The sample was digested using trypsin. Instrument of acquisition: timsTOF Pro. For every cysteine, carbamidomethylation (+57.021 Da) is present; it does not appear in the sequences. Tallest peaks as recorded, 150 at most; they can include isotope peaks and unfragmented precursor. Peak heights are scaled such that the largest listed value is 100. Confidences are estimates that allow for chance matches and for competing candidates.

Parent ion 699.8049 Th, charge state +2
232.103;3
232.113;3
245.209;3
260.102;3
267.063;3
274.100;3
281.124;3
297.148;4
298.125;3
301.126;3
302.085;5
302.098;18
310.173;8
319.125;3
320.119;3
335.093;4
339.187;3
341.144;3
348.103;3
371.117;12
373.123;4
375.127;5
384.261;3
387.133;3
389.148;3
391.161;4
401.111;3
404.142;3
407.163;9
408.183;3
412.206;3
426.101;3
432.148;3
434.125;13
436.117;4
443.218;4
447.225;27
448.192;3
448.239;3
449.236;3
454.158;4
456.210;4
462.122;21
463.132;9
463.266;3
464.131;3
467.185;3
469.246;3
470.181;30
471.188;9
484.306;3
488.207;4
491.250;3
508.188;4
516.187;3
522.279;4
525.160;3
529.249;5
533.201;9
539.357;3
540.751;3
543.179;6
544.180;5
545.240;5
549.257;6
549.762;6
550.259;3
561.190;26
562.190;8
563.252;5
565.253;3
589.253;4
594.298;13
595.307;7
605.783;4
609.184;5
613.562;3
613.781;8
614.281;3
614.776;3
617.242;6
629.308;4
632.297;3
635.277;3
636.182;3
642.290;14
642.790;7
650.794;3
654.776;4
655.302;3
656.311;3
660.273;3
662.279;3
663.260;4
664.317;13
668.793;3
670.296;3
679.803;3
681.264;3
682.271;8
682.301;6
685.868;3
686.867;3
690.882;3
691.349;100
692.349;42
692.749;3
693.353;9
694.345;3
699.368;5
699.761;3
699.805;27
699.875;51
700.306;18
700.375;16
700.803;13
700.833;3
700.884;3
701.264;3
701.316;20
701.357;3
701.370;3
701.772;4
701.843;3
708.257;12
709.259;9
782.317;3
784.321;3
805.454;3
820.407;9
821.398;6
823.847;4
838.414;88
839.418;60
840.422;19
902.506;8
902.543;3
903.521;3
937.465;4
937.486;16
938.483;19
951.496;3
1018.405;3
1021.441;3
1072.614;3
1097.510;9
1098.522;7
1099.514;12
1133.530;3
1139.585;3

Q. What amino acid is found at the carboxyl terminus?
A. K, that is, lysine.

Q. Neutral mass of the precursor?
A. 1397.595 Da; that is (m/z − 1.00728) times 2.

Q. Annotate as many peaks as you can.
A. 310.173: y2 +YK, 447.225: y3 +H, 594.298: y4 +F, 691.349: y5 +P, 838.414: y6 +F, 937.486: y7 +V, 469.246: y7++, 1097.510: y8 +C, 549.257: y8++, 613.781: y9++ +E, 642.290: y10++ +G, 302.098: b3 +DGE, 462.122: b4 +C, 561.190: b5 +V, 708.257: b6 +F, 821.398: y6-NH3, 540.751: y8-NH3++, 543.179: b5-H2O, 274.100: a3, 533.201: a5, 699.805: prec++, 260.102: int CV, 301.126: int HY, 389.148: int ECV, 448.192: int FHY, 529.249: int FPFH, 549.762: y8++ M+1, 550.259: y8++ M+2, 562.190: b5 M+1, 614.281: y9++ M+1, 642.790: y10++ M+1, 692.349: y5 M+1, 693.353: y5 M+2, 700.306: prec++ M+1, 700.803: prec++ M+2, 709.259: b6 M+1, 839.418: y6 M+1, 840.422: y6 M+2, 938.483: y7 M+1, 1098.522: y8 M+1

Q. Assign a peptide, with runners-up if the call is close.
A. DGECVFPFHYK - 99%

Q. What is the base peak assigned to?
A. The peak at m/z 691.349 is y5: the last 5 residues (PFHYK), charge 1+.

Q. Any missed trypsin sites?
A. Missed sites: 0.

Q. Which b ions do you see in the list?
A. b3, b4, b5 and b6.